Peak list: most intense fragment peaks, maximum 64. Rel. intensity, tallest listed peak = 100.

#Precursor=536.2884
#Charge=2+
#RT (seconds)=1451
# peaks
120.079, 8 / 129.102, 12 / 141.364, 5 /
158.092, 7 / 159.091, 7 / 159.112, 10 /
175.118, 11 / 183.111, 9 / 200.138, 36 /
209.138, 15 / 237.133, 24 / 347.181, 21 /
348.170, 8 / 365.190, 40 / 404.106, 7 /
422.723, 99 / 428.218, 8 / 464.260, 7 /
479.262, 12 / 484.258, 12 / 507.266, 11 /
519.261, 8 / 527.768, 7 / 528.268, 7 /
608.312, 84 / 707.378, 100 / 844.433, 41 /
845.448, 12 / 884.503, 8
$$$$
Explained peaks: {"y1": 175.118, "y4": 507.266, "y5": 608.312, "y6": 707.378, "y7": 844.433, "y7^2": 422.723, "y8^2": 479.262, "b3": 365.190, "b4": 464.260, "y1-NH3": 158.092, "b3-H2O": 347.181, "b3-NH3": 348.170, "a2": 200.138, "p-NH3^2": 527.768, "int(HV-CO)": 209.138, "int(HV)": 237.133, "F immonium": 120.079, "p-NH3^2 M+1": 528.268}
Best candidate: NLHVTFQGR
Assignment confidence: 0.99
Modifications: none
Molecular formula: C47H74N16O13
Theoretical neutral mass: 1070.5621 Da
Error: +0.1 ppm
Matched intensity: 85%
Bond coverage: 6 of 8
Taxon: Caenorhabditis elegans
Observed mass: 1070.562 Da

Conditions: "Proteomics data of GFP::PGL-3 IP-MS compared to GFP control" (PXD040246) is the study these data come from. Species: Caenorhabditis elegans. Conditions of this sample: material: embryos; treatment: heat stress (26 °C); extract: GFP-Trap immunoprecipitation. Protein cleavage by trypsin. Fragment spectra were generated by HCD and measured on Orbitrap Exploris 480.